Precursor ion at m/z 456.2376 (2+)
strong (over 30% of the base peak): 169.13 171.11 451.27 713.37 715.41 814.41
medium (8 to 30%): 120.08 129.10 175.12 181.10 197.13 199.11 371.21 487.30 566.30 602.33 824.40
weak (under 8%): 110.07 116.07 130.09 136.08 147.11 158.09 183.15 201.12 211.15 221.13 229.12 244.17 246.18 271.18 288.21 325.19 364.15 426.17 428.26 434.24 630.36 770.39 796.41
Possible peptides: {"PTFDYLR": 0.99}
Share of listed intensity explained: 62% | Cleavages seen: 6 of 6 | Residues whose order the peaks leave open: none
Labelled peaks: 175.12 is y_1, 288.21 is y_2, 451.27 is y_3, 566.30 is y_4, 713.37 is y_5, 814.41 is y_6, 199.11 is b_2, 158.09 is y_1-NH3, 271.18 is y_2-NH3, 434.24 is y_3-NH3, 796.41 is y_6-H2O, 181.10 is b_2-H2O, 171.11 is a_2, 364.15 is TFD internal, 426.17 is FDY internal, 120.08 is Imm-F, 136.08 is Imm-Y

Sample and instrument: Sample conditions: run type: standard; material: synthetic tryptic peptide pool. For these measurements the instrument was Orbitrap Fusion ETD and fragmentation was done by HCD. Material: synthetic peptides.